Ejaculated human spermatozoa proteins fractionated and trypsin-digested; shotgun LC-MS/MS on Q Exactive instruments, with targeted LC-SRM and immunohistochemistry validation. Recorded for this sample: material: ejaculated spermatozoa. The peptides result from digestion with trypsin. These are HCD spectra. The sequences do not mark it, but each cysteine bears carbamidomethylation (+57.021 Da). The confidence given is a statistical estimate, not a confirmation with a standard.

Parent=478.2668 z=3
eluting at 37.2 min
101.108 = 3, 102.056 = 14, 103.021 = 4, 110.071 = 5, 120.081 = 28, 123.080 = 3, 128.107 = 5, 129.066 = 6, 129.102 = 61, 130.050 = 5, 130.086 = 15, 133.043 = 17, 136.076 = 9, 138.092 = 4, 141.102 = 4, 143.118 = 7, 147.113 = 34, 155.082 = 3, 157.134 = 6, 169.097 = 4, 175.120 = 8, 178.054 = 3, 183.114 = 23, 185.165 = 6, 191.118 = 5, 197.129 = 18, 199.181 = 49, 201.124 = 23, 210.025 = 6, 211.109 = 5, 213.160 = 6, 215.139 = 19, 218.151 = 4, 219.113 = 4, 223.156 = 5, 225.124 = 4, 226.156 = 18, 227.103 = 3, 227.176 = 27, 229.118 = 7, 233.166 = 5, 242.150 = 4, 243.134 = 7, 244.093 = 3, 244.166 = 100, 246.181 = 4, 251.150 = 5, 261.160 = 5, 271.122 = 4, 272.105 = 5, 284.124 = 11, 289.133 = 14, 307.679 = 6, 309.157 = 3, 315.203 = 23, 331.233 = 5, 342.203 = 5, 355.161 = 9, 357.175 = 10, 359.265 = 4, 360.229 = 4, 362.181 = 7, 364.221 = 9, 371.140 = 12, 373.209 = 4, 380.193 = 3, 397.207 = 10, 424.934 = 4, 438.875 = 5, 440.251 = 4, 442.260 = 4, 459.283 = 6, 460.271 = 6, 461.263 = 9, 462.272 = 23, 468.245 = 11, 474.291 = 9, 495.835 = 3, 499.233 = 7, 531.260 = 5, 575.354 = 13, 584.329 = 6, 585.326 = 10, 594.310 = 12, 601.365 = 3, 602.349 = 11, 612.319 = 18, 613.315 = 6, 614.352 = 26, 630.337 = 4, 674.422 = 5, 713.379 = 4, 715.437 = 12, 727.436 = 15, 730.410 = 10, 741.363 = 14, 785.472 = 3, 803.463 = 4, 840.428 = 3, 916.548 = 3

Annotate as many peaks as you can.
147.113 [y1+ +K]; 244.166 [y2+ +P]; 315.203 [y3+ +A]; 462.272 [y4+ +F]; 575.354 [y5+ +I]; 674.422 [y6+ +V]; 803.463 [y7+ +E]; 916.548 [y8+ +L]; 229.118 [b2+ +EV]; 380.193 [b6++]; 129.102 [y1-H2O+]; 130.086 [y1-NH3+]; 226.156 [y2-H2O+]; 211.109 [b2-H2O+]; 371.140 [b3-H2O+]; 499.233 [b4-H2O+]; 612.319 [b5-H2O+]; 741.363 [b6-H2O+]; 840.428 [b7-H2O+]; 102.056 [a1+]; 201.124 [a2+]; 342.203 [LEV internal]; 360.229 [VIF internal]; 531.260 [CKLE internal]; 101.108 [immonium K]; 120.081 [immonium F]; 133.043 [immonium C(cam)]

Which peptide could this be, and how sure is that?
{"EVCKLEVIFAPK": "99%"}

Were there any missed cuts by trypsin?
Missed after K4; count 1.

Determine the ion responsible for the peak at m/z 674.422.
The peak at m/z 674.422 is assigned to y6+, which represents the last 6 residues (VIFAPK), charge 1+.